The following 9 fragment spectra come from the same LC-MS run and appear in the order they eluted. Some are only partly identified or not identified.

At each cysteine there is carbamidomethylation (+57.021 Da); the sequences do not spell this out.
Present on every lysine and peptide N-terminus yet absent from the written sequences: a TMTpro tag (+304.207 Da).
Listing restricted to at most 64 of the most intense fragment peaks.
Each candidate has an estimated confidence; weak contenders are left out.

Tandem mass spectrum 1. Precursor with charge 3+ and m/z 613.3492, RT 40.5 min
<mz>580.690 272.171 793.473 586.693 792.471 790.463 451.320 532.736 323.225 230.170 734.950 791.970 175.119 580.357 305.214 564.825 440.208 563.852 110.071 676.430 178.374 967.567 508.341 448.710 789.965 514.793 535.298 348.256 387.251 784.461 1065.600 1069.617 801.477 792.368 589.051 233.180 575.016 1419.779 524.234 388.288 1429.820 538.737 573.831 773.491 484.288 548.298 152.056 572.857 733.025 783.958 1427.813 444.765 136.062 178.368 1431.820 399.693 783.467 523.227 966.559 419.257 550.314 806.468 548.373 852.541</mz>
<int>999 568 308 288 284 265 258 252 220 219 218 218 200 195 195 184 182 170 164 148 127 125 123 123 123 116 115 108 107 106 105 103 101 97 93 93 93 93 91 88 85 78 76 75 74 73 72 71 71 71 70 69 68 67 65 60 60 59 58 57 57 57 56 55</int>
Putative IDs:
#1 KDDKS(+79.97)PR, probability 90%
Explained peaks:
175.12 → y1
272.17 → y2
852.54 → b2
967.57 → b3
484.29 → b3^2
773.49 → y4-H3PO4
387.25 → y4-H3PO4^2
444.77 → y5-H3PO4^2
734.95 → b5-H3PO4^2
580.69 → p-H3PO4^3
305.21 → whole tag

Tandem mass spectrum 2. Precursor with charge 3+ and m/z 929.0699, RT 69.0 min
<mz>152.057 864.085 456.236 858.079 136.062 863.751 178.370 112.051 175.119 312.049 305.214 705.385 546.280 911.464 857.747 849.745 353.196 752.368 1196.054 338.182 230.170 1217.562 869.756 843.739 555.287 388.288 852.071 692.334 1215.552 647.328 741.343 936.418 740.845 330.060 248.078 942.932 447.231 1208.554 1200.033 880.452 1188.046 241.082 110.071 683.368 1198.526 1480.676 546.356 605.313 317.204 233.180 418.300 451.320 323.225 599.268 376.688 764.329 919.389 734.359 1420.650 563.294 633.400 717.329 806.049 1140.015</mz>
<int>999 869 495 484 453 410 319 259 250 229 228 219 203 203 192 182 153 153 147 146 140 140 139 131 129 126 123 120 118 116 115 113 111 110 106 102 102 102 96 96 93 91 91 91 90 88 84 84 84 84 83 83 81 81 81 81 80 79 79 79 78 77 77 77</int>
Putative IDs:
#1 ERDHS(+79.97)PTPSVFNS(+79.97)DEERYR, probability 90%
#2 ERDHS(+79.97)PTPS(+79.97)VFNSDEERYR, probability 5%
The peaks do not settle the modification site.
Explained peaks (first sequence):
175.12 → y1
338.18 → y2
752.37 → y5
376.69 → y5^2
705.39 → b3
353.20 → b3^2
605.31 → y4-H2O
734.36 → y5-H2O
936.42 → y7-H3PO4
599.27 → y9-H3PO4^2
1480.68 → y12-H3PO4
740.85 → y12-H3PO4^2
911.46 → b5-H3PO4
456.24 → b5-H3PO4^2
555.29 → b7-H3PO4^2
647.33 → b9-H3PO4^2
110.07 → imm. H
305.21 → whole tag
741.34 → y12-H3PO4^2 iso1

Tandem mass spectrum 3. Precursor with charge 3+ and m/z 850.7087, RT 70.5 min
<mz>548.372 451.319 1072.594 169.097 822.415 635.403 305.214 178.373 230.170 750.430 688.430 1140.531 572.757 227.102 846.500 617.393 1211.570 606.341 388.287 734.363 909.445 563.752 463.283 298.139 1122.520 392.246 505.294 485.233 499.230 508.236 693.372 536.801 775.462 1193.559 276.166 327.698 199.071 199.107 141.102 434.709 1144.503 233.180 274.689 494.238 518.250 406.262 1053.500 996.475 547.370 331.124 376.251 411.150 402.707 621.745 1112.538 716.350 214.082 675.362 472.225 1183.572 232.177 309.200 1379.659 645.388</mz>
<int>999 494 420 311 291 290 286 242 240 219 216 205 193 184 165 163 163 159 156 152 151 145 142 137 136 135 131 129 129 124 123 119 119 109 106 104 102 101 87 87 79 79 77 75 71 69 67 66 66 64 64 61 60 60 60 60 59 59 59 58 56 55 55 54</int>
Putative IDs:
#1 SASS(+79.97)DTS(+79.97)EELNSQDSPK, probability 30%
#2 SASS(+79.97)DT(+79.97)SEELNSQDSPK, probability 15%
#3 SAS(+79.97)SDTS(+79.97)EELNSQDSPK, probability 10%
#4 SASS(+79.97)DTSEELNS(+79.97)QDSPK, probability 10%
#5 other, probability 35%
The peaks do not settle the modification site.
Explained peaks (first sequence):
451.32 → y1
548.37 → y2
274.69 → y2^2
635.40 → y3
750.43 → y4
392.25 → b1
463.28 → b2
617.39 → y3-H2O
309.20 → y3-H2O^2
734.36 → b5-H3PO4
331.12 → internal SQD
305.21 → whole tag

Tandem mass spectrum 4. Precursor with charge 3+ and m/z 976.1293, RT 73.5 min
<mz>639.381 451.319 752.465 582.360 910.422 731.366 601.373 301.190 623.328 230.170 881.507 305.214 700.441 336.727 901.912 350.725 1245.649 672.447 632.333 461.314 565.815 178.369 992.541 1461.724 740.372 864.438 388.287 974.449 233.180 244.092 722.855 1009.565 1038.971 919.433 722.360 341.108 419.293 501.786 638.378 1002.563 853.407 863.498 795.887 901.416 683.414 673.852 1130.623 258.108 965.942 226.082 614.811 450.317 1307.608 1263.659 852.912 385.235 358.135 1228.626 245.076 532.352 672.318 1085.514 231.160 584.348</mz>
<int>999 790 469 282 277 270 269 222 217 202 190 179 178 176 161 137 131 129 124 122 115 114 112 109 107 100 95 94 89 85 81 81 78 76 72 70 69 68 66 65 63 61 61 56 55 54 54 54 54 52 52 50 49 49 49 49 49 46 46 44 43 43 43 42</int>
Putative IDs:
#1 RAS(+79.97)VSTNQDTDENDQELGMK, probability 99%
Explained peaks:
451.32 → y1
582.36 → y2
639.38 → y3
752.47 → y4
881.51 → y5
1009.57 → y6
461.31 → b1
231.16 → b1^2
532.35 → b2
672.32 → b9^2
863.50 → y5-H2O
992.54 → y6-NH3
601.37 → b3-H3PO4
301.19 → b3-H3PO4^2
700.44 → b4-H3PO4
350.73 → b4-H3PO4^2
1002.56 → b7-H3PO4
501.79 → b7-H3PO4^2
1130.62 → b8-H3PO4
565.82 → b8-H3PO4^2
1245.65 → b9-H3PO4
623.33 → b9-H3PO4^2
673.85 → b10-H3PO4^2
1461.72 → b11-H3PO4
731.37 → b11-H3PO4^2
795.89 → b12-H3PO4^2
852.91 → b13-H3PO4^2
910.42 → b14-H3PO4^2
974.45 → b15-H3PO4^2
1038.97 → b16-H3PO4^2
244.09 → internal QD
245.08 → internal DE
258.11 → internal QE
358.14 → internal NQD
305.21 → whole tag
853.41 → b13-H3PO4^2 iso1

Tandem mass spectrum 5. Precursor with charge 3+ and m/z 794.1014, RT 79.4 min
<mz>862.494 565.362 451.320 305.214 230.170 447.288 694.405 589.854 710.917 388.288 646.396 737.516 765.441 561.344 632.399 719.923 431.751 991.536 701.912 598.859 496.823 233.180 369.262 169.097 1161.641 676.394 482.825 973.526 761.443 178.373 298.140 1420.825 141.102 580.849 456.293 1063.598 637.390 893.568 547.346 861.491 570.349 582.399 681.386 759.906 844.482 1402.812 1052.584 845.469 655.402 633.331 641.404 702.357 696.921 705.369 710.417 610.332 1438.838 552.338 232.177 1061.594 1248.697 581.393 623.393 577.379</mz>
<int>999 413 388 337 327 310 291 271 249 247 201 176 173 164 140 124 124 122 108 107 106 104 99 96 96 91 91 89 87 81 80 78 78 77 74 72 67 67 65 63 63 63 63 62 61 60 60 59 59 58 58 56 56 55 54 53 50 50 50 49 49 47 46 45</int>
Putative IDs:
#1 KSS(+79.97)VEGLEPAENK, probability 85%
#2 KS(+79.97)SVEGLEPAENK, probability 15%
The peaks do not settle the modification site.
Explained peaks (first sequence):
451.32 → y1
565.36 → y2
694.41 → y3
765.44 → y4
862.49 → y5
431.75 → y5^2
1161.64 → y8
737.52 → b1
369.26 → b1^2
610.33 → b5^2
759.91 → b8^2
676.39 → y3-H2O
844.48 → y5-H2O
845.47 → y5-NH3
893.57 → b3-H3PO4
973.53 → b3-H2O
447.29 → b3-H3PO4^2
496.82 → b4-H3PO4^2
561.34 → b5-H3PO4^2
589.85 → b6-H3PO4^2
646.40 → b7-H3PO4^2
1420.83 → b8-H3PO4
710.92 → b8-H3PO4^2
761.44 → p-H3PO4^3
141.10 → internal PA-CO
169.10 → internal PA
298.14 → internal EPA
305.21 → whole tag

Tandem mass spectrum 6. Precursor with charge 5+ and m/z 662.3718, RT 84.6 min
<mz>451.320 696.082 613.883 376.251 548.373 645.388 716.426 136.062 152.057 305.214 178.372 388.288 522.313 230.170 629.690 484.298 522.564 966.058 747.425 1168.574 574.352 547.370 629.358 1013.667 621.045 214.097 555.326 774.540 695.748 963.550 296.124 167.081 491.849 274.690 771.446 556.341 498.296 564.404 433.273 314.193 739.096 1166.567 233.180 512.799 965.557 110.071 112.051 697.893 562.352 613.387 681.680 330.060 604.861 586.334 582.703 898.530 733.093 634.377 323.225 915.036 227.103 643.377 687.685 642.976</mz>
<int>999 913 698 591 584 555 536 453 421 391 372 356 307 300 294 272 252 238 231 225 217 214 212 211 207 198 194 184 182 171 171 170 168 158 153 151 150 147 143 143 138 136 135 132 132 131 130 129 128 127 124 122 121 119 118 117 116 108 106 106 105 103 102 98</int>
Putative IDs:
#1 APTAALS(+79.97)PEPQDSKEDVKK, probability 98%
Explained peaks:
451.32 → y1
491.85 → y3^2
613.88 → y5^2
582.70 → y7^3
621.05 → y8^3
696.08 → y10^3
739.10 → y11^3
771.45 → y12^3
376.25 → b1
574.35 → b3
645.39 → b4
716.43 → b5
556.34 → b3-H2O
898.53 → b7-H3PO4
305.21 → whole tag

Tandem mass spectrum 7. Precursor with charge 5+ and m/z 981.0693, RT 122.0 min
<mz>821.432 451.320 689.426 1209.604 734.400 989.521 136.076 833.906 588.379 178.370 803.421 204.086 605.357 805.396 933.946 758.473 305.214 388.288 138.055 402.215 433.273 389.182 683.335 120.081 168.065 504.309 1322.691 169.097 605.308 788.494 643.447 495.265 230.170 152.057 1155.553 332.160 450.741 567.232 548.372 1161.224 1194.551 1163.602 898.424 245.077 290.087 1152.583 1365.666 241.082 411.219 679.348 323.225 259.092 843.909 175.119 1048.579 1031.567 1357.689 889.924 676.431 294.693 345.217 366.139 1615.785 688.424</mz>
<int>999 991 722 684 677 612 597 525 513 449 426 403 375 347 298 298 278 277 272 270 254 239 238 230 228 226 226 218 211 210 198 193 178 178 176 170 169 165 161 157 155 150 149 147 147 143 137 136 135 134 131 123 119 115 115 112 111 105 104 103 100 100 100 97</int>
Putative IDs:
#1 QATESPAYGIPLKDGS(+79.97)EQTDEEAEGPFSDDEMVTHK, probability 65%
#2 QATESPAYGIPLKDGSEQT(+79.97)DEEAEGPFSDDEMVTHK, probability 30%
The peaks do not settle the modification site.
Explained peaks (first sequence):
451.32 → y1
588.38 → y2
294.69 → y2^2
689.43 → y3
345.22 → y3^2
788.49 → y4
1048.58 → y6
1163.60 → y7
1365.67 → y9
683.34 → y9^2
805.40 → y11^2
833.91 → y12^2
898.42 → y13^2
933.95 → y14^2
433.27 → b1
504.31 → b2
605.36 → b3
734.40 → b4
821.43 → b5
989.52 → b7
1152.58 → b8
1209.60 → b9
1322.69 → b10
803.42 → b5-H2O
169.10 → internal PA
241.08 → internal EE-H2O
245.08 → internal DE
259.09 → internal EE
332.16 → internal PAY
389.18 → internal PAYG
643.45 → internal PLK
758.47 → internal PLKD
120.08 → imm. F
136.08 → imm. Y
305.21 → whole tag

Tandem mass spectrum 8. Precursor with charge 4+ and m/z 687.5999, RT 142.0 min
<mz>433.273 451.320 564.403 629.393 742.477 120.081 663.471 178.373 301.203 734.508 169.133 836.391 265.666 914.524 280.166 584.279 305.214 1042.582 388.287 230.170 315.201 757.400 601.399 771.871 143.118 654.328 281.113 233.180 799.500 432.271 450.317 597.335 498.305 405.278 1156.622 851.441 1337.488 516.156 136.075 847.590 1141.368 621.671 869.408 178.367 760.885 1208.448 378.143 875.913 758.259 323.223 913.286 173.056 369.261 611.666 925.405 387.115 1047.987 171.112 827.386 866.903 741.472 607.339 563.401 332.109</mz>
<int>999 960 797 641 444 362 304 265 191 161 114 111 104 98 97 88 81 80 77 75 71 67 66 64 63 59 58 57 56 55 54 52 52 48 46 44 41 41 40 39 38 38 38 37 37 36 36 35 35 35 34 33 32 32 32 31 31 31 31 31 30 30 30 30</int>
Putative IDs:
#1 QPVIGDQNSDS(+79.97)DEMLAVLK, probability 60%
#2 QPVIGDQNS(+79.97)DSDEMLAVLK, probability 40%
The peaks do not settle the modification site.
Explained peaks (first sequence):
451.32 → y1
564.40 → y2
663.47 → y3
734.51 → y4
847.59 → y5
433.27 → b1
629.39 → b3
742.48 → b4
799.50 → b5
914.52 → b6
1042.58 → b7
1156.62 → b8
405.28 → a1
601.40 → a3
143.12 → internal IG-CO
171.11 → internal IG
173.06 → internal GD
305.21 → whole tag

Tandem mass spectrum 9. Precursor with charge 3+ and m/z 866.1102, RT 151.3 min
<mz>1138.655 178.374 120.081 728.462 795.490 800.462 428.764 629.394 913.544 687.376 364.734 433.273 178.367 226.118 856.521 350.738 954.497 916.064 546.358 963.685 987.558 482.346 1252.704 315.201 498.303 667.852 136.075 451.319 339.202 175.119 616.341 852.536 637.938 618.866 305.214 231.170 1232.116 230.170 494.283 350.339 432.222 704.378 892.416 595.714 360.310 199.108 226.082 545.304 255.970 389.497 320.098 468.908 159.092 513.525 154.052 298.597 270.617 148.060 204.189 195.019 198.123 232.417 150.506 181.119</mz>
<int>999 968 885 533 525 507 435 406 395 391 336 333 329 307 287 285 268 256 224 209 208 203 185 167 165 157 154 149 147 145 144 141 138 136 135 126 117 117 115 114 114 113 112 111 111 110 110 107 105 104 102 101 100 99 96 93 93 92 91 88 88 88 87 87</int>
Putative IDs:
#1 QLT(+79.97)VQMMQNPQILAALQER, probability 90%
Explained peaks:
175.12 → y1
432.22 → y3
545.30 → y4
616.34 → y5
687.38 → y6
800.46 → y7
913.54 → y8
1138.66 → y10
1252.70 → y11
433.27 → b1
546.36 → b2
954.50 → b5
629.39 → b3-H3PO4
728.46 → b4-H3PO4
856.52 → b5-H3PO4
987.56 → b6-H3PO4
339.20 → internal PQI
305.21 → whole tag

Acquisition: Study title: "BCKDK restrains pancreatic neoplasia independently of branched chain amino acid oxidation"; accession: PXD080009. Sample: Mus musculus. Conditions of this sample: material: pancreas tissue; extract: phosphopeptide enrichment (Fe-NTA). The digest was prepared with trypsin. Instrument: Orbitrap Fusion Lumos, HCD.